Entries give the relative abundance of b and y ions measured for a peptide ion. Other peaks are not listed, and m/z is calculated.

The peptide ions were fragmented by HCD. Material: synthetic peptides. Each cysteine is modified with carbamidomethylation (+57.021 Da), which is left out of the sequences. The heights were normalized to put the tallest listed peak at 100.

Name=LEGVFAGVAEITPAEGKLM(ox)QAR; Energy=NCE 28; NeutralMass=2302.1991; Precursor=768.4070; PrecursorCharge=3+
175.119,25 <y1+>
243.134,66 <b2+>
261.129,13 <y4++>
300.155,69 <b3+>
399.224,29 <b4+>
558.795,29 <y10++>
609.319,36 <y11++>
665.861,17 <y12++>
674.351,14 <b7+>
730.382,31 <y13++>
765.901,71 <y14++>
815.435,17 <y15++>
843.946,97 <y16++>
844.456,100 <b9+>
879.464,89 <y17++>
952.999,100 <y18++>
1031.043,51 <y20++>
1095.565,24 <y21++>
1116.583,53 <y10+>
1217.631,35 <y11+>

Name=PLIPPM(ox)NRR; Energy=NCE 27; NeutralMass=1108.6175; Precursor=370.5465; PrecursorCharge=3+
175.119,15 <y1+>
211.144,47 <b2+>
324.228,3 <b3+>
331.220,1 <y2+>
345.179,8 <y5++>
393.706,100 <y6++>
421.281,1 <b4+>
445.263,1 <y3+>
450.248,54 <y7++>
506.790,32 <y8++>
592.298,1 <y4+>
689.351,4 <y5+>
786.404,4 <y6+>

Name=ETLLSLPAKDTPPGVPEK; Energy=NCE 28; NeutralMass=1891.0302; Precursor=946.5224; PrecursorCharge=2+
147.113,7 <y1+>
231.098,2 <b2+>
276.155,1 <y2+>
344.182,15 <b3+>
373.208,98 <y3+>
457.266,10 <b4+>
472.277,2 <y4+>
544.298,11 <b5+>
618.335,14 <y12++>
626.351,4 <y6+>
657.382,5 <b6+>
674.877,5 <y13++>
718.393,11 <y14++>
723.404,25 <y7+>
774.935,8 <y15++>
824.451,15 <y8+>
825.472,5 <b8+>
831.477,3 <y16++>
882.001,2 <y17++>
939.478,9 <y9+>
1067.573,4 <y10+>
1068.594,9 <b10+>
1138.610,2 <y11+>
1169.641,13 <b11+>
1235.663,100 <y12+>
1348.747,9 <y13+>
1435.779,17 <y14+>
1519.837,20 <b15+>
1548.863,2 <y15+>

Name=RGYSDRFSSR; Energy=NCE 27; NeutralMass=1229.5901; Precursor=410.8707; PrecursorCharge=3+
175.119,26 <y1+>
214.130,1 <b2+>
248.629,4 <y4++>
262.151,6 <y2+>
326.680,100 <y5++>
349.183,24 <y3+>
368.180,20 <b6++>
377.193,9 <b3+>
384.193,3 <y6++>
427.709,5 <y7++>
441.714,2 <b7++>
464.225,8 <b4+>
485.230,9 <b8++>
496.251,31 <y4+>
509.241,6 <y8++>
528.747,21 <b9++>
537.752,68 <y9++>
579.252,43 <b5+>
652.353,2 <y5+>

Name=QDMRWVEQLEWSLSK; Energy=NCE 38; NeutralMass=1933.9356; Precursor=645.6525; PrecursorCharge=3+
147.113,40 <y1+>
234.145,100 <y2+>
244.093,9 <b2+>
347.229,36 <y3+>
359.160,3 <b5++>
434.261,65 <y4+>
473.216,10 <b7++>
531.234,22 <b4+>
620.340,56 <y5+>
717.314,14 <b5+>
749.383,46 <y6+>
816.382,14 <b6+>
846.432,5 <y13++>
862.467,26 <y7+>
903.946,3 <y14++>
945.425,36 <b7+>
990.525,6 <y8+>
1073.483,16 <b8+>
1119.568,6 <y9+>
1315.610,2 <b10+>

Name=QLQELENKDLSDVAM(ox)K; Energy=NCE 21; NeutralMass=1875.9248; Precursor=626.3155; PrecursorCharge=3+
147.113,5 <y1+>
242.150,23 <b2+>
290.144,1 <y5++>
294.148,5 <y2+>
333.660,13 <y6++>
365.185,14 <y3+>
370.208,5 <b3+>
390.202,8 <y7++>
447.715,2 <y8++>
464.254,18 <y4+>
492.261,2 <b8++>
499.251,3 <b4+>
511.763,7 <y9++>
549.775,13 <b9++>
568.784,40 <y10++>
579.281,34 <y5+>
606.317,11 <b10++>
612.335,4 <b5+>
633.306,76 <y11++>
649.833,2 <b11++>
666.313,100 <y6+>
689.848,60 <y12++>
707.346,5 <b12++>
741.378,3 <b6+>
754.369,76 <y13++>
779.397,17 <y7+>
792.399,2 <b14++>
818.398,89 <y14++>
855.421,1 <b7+>
865.917,1 <b15++>
874.940,9 <y15++>
894.424,15 <y8+>
1098.543,2 <b9+>

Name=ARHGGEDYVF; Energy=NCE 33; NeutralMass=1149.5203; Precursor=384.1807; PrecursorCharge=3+
166.086,50 <y1+>
211.617,1 <b4++>
228.146,6 <b2+>
240.127,5 <b5++>
265.155,2 <y2+>
304.649,16 <b6++>
362.162,66 <b7++>
365.204,5 <b3+>
422.226,2 <b4+>
443.694,2 <b8++>
479.247,5 <b5+>
608.290,11 <b6+>
723.317,100 <b7+>
886.380,7 <b8+>

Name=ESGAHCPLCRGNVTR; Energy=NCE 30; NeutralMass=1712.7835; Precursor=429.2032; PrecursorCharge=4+
175.119,12 <y1+>
217.082,1 <b2+>
276.167,6 <y2+>
351.704,4 <y6++>
358.194,5 <y9+++>
375.235,2 <y3+>
411.538,1 <y10+++>
431.719,100 <y7++>
457.224,33 <y11+++>
480.903,9 <y12+++>
488.261,24 <y8++>
499.910,33 <y13+++>
528.921,18 <y14+++>
536.788,82 <y9++>
546.299,6 <y5+>
616.803,58 <y10++>
685.332,10 <y11++>

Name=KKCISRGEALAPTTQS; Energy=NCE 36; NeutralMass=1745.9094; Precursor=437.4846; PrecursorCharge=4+
106.050,26 <y1+>
129.102,28 <b2++>
234.108,5 <y2+>
257.197,4 <b2+>
320.508,2 <b8+++>
335.156,2 <y3+>
344.187,1 <b9+++>
381.882,1 <b10+++>
387.226,1 <b6++>
405.561,2 <b11+++>
436.204,1 <y4+>
471.594,1 <b13+++>
480.258,7 <b8++>
505.277,1 <b14+++>
515.777,51 <b9++>
533.257,7 <y5+>
540.279,1 <y15+++>
572.319,64 <b10++>
604.294,1 <y6+>
607.837,100 <b11++>
656.364,3 <b12++>
706.888,4 <b13++>
1030.546,2 <b9+>
1143.630,1 <b10+>
1214.667,2 <b11+>

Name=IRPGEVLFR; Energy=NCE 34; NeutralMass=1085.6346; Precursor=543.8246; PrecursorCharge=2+
175.119,21 <y1+>
270.192,23 <b2+>
322.187,3 <y2+>
326.692,1 <b6++>
383.235,1 <b7++>
409.232,18 <y7++>
435.271,2 <y3+>
487.283,7 <y8++>
534.340,11 <y4+>
553.309,11 <b5+>
652.378,13 <b6+>
663.382,2 <y5+>
720.404,7 <y6+>
765.462,16 <b7+>
817.457,100 <y7+>
912.530,10 <b8+>